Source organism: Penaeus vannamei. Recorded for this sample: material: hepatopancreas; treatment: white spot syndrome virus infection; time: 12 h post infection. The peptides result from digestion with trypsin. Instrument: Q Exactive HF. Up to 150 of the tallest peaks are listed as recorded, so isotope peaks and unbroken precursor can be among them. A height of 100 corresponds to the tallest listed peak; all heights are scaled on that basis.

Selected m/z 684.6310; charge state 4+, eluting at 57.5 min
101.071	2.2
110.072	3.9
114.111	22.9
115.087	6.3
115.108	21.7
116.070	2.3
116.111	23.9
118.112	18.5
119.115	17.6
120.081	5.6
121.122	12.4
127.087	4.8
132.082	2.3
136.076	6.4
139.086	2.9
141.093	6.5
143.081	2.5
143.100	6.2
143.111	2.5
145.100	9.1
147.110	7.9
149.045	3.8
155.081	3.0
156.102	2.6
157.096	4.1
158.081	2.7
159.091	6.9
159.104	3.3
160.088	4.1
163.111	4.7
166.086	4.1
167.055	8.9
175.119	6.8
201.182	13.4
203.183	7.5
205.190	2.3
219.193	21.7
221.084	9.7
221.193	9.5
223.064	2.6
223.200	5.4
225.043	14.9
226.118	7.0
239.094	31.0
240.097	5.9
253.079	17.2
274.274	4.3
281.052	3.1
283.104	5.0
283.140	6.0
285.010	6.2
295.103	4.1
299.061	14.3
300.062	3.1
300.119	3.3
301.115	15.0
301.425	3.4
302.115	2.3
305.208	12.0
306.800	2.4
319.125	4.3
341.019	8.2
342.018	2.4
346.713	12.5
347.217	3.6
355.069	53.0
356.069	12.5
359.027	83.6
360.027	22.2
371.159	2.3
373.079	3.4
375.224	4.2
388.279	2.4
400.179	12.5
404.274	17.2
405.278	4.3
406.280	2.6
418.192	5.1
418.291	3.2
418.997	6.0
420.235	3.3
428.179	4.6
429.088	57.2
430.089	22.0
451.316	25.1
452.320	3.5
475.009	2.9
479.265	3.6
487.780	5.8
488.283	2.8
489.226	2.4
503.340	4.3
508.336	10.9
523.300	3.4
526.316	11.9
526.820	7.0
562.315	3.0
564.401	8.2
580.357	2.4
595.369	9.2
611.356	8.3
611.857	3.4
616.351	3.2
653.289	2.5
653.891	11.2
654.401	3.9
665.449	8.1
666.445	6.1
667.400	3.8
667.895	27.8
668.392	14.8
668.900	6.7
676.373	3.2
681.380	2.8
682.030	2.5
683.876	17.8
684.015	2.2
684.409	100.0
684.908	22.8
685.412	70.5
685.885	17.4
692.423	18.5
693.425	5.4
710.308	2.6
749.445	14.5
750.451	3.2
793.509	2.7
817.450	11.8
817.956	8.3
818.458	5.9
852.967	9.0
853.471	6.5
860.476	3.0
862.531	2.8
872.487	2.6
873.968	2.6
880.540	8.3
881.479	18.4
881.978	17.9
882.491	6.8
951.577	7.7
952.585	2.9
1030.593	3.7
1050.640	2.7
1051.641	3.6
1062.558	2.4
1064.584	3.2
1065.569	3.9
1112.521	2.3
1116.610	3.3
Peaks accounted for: 451.316 [y1 +K(+304.21)]; 508.336 [y2 +G]; 595.369 [y3 +S]; 692.423 [y4 +P]; 346.713 [y4++]; 749.445 [y5 +G]; 375.224 [y5++]; 487.780 [y7++ +PQ]; 562.315 [b3 +(+304.21)-GEA]; 1051.641 [b5 +GK(+304.21)]; 526.316 [b5++]; 611.356 [b7++ +P(+15.99)G]; 667.895 [b8++ +I]; 817.450 [b11++ +P(+15.99)GE]; 852.967 [b12++ +A]; 881.479 [b13++ +G]; 860.476 [y6-NH3]; 479.265 [y7-NH3++]; 1062.558 [b17-NH3++]; 226.118 [internal-AGP]; 283.140 [internal-GPQ]; 300.119 [internal-P(+15.99)GE]; 101.071 [imm Q]; 114.111 [reporter ion]; 115.108 [reporter ion]; 116.111 [reporter ion]; 118.112 [reporter ion]; 119.115 [reporter ion]; 121.122 [reporter ion]; 347.217 [y4++ iso1]; 452.320 [y1 iso1]; 488.283 [y7++ iso1]; 526.820 [b5++ iso1]; 611.857 [b7++ iso1]; 668.392 [b8++ iso1]; 693.425 [y4 iso1]; 750.451 [y5 iso1]; 817.956 [b11++ iso1]; 818.458 [b11++ iso2]; 853.471 [b12++ iso1]; 881.978 [b13++ iso1]
Peptide call: (+304.21)-GEAGK(+304.21)P(+15.99)GIP(+15.99)GEAGPQGPSGK(+304.21)
Reliability: 75%
Other possibilities: none in contention
Observed mass: 2734.495 Da